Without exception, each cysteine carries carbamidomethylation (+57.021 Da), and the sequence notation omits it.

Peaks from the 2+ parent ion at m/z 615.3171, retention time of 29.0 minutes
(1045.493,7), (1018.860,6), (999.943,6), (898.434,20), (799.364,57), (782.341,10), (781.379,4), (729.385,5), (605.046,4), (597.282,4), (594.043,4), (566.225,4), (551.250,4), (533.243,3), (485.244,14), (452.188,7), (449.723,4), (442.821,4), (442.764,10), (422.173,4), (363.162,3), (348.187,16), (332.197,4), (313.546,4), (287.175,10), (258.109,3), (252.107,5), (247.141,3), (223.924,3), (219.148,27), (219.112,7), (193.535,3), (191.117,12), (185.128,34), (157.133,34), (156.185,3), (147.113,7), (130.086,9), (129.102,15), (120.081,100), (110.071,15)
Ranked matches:
  IAFVGQEHNSK 99%
PTMs: none
Theoretical neutral mass: 1228.6200 Da
Mass error: -0.3 ppm
Backbone bonds with an ion: 6 of 10
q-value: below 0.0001
Observed mass: 1228.620 Da
Residues the ladder does not order: I1-A2, G5-E7, N9-S10
Ions assigned: 110.071 -> imm. H, 120.081 -> imm. F, 129.102 -> y1-H2O, 130.086 -> y1-NH3, 147.113 -> y1, 157.133 -> a2, 185.128 -> b2, 191.117 -> int. AF-CO, 219.112 -> int. AF, 252.107 -> int. HN, 258.109 -> int. QE, 332.197 -> b3, 348.187 -> y3, 363.162 -> y6-NH3(2+), 449.723 -> y8(2+), 452.188 -> int. GQEH, 485.244 -> y4, 782.341 -> y7-NH3, 799.364 -> y7, 898.434 -> y8, 1045.493 -> y9

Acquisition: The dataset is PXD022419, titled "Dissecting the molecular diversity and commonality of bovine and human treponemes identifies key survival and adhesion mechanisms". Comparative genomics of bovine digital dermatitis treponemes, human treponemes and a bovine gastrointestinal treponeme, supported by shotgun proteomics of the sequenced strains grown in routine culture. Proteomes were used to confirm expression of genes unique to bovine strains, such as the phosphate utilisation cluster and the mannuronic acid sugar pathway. Sample conditions: material: cell pellet. Protease for the digest: trypsin. Mass spectrometer: Q Exactive.